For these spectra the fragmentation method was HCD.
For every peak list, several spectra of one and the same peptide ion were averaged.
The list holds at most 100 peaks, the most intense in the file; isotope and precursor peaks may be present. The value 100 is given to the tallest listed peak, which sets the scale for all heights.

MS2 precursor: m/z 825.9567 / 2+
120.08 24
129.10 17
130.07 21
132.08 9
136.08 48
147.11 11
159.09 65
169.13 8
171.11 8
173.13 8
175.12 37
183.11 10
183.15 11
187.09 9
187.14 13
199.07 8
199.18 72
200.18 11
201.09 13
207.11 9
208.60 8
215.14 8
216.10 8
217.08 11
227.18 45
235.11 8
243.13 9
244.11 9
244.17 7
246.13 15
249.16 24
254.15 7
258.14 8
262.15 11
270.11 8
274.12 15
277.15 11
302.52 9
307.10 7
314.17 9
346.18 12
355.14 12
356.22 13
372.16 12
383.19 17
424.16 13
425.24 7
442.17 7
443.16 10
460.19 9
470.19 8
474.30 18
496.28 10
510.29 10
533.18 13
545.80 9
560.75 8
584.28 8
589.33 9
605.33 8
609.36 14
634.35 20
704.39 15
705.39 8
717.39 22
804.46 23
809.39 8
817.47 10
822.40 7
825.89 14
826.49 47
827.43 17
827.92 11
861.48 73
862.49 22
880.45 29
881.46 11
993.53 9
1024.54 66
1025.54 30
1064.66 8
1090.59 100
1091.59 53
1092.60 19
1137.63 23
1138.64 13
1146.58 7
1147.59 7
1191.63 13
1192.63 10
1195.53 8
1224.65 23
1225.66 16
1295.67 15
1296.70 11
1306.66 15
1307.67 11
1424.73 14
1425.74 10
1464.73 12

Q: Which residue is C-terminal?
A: Residue: arginine (R).

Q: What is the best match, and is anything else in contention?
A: {"LIEASLYGGISSAITR": "secure, 99%"}

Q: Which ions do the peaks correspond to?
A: y1 +R 175.12, y6 634.35, y8 +GI 804.46, y9 +G 861.48, y10 +Y 1024.54, y11 +L 1137.63, y12 +S 1224.65, y14 +EA 1424.73, b2 +LI 227.18, b3 +E 356.22, b12 1191.63, b5-H2O 496.28, b6-H2O 609.36, a2 199.18, internal-GIS 258.14, internal-IEA 314.17, Y immonium 136.08, a2 13C 200.18, y9 13C 862.49, y10 13C 1025.54, y11 13C 1138.64, b12 13C 1192.63, y12 13C 1225.66, y14 13C 1425.74

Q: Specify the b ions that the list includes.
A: b2, b3 and b12.

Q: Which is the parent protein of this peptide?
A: Chromosome partition protein MukB (mukB, P22523), residues 200 to 215.